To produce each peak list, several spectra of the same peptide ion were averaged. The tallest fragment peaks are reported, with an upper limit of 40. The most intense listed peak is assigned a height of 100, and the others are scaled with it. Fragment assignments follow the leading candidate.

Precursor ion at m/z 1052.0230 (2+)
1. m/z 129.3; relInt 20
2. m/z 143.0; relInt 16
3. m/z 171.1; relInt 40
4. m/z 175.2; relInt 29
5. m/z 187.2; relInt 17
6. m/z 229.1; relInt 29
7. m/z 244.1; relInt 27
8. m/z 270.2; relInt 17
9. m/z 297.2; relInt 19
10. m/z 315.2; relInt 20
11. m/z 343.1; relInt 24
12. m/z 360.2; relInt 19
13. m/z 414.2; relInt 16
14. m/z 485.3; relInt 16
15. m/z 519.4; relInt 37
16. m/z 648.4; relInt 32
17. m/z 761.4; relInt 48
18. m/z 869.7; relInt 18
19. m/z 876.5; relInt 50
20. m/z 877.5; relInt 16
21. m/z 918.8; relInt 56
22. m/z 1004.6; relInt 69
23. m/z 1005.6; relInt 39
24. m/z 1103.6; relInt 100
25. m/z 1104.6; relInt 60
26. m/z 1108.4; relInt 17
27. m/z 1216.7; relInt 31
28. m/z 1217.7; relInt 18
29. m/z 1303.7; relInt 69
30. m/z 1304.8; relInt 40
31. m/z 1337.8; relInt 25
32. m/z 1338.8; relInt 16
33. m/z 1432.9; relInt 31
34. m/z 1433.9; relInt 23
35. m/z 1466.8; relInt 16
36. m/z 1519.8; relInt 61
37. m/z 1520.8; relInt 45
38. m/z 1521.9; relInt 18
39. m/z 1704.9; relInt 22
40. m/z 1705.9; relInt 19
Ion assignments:
175.2	y1 +R
519.4	y4 +NMV
648.4	y5 +E
761.4	y6 +I
876.5	y7 +D
1004.6	y8 +Q
1103.6	y9 +V
1216.7	y10 +I
1303.7	y11 +S
1432.9	y12 +E
1519.8	y13 +S
1704.9	y15 +GQ
171.1	b2 +VA
270.2	b3 +V
143.0	a2
877.5	y7 iso1
1005.6	y8 iso1
1104.6	y9 iso1
1217.7	y10 iso1
1304.8	y11 iso1
1433.9	y12 iso1
1520.8	y13 iso1
1705.9	y15 iso1
Best match: VAVEGQSESIVQDIENMVR
Posterior probability: 0.99
Other contenders: n/a

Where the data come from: Sample species: Zea mays. Fragmentation method: HCD. Fragment tolerance: 0.5 m/z.